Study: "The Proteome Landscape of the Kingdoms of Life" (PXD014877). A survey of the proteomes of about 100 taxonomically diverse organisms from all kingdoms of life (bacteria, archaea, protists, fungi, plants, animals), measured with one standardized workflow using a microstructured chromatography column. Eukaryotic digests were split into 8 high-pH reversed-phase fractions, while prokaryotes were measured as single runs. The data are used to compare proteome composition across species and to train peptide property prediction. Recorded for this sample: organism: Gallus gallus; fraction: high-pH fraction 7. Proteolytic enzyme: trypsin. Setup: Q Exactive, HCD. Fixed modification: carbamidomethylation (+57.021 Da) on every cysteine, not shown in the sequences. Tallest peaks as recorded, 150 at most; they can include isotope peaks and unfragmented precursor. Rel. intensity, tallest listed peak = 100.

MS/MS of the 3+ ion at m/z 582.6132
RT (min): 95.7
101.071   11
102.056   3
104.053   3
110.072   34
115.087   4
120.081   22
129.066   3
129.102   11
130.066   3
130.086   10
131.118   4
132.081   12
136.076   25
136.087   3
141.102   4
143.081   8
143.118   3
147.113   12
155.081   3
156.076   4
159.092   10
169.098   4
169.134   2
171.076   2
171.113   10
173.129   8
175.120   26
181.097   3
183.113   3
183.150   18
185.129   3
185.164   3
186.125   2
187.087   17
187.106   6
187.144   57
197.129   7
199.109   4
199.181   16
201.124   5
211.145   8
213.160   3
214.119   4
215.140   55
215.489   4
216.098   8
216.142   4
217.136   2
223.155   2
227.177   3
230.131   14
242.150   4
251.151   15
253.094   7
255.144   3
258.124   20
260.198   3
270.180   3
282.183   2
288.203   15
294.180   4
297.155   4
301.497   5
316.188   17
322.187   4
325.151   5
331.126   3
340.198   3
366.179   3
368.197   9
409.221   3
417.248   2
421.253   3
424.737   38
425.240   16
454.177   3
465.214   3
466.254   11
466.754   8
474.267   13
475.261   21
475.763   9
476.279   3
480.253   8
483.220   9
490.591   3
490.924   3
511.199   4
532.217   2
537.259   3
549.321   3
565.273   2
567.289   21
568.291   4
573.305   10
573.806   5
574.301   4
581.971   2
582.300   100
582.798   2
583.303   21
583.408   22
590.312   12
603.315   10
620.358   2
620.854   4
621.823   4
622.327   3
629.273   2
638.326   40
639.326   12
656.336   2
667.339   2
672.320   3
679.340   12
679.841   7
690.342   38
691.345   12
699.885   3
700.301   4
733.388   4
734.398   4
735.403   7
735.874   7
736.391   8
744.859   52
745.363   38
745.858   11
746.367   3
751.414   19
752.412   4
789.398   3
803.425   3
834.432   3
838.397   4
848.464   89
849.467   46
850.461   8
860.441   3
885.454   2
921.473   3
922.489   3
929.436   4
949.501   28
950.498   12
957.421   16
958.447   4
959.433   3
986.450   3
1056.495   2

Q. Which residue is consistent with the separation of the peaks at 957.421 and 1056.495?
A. The peaks are 99.074 apart, matching valine (V) with residue mass 99.068.

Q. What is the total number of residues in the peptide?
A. A total of 15 residues.

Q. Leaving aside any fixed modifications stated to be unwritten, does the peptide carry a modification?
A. No modifications to list.

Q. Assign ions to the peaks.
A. 175.120 -> y1 +R | 288.203 -> y2 +L | 417.248 -> y3 +E | 474.267 -> y4 +G | 603.315 -> y5 +E | 690.342 -> y6 +S | 860.441 -> y8 +AV | 621.823 -> y11++ +REP | 679.340 -> y12++ +D | 744.859 -> y13++ +M | 258.124 -> b2 +AW | 957.421 -> b8 | 1056.495 -> b9 +V | 230.131 -> a2 | 929.436 -> a8 | 532.217 -> internal-MDRE | 102.056 -> imm E | 104.053 -> imm M | 159.092 -> imm W | 622.327 -> y11++ isotope | 679.841 -> y12++ isotope | 691.345 -> y6 isotope | 745.363 -> y13++ isotope | 745.858 -> y13++ 2nd isotope

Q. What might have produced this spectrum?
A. {"AWMDREPAVSEGELR": "very high"}

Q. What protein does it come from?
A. Methylthioribose-1-phosphate isomerase (MRI1, A0A8V0XJU7, Gallus gallus), residues 123 to 137.

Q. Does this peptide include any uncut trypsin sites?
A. It contains 1, located after R5.

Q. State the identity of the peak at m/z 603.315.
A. m/z 603.315 corresponds to y5, i.e. the last 5 residues (EGELR), charge 1+.

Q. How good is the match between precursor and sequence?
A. From the calculated m/z, 582.6140, an error of -1.4 ppm follows.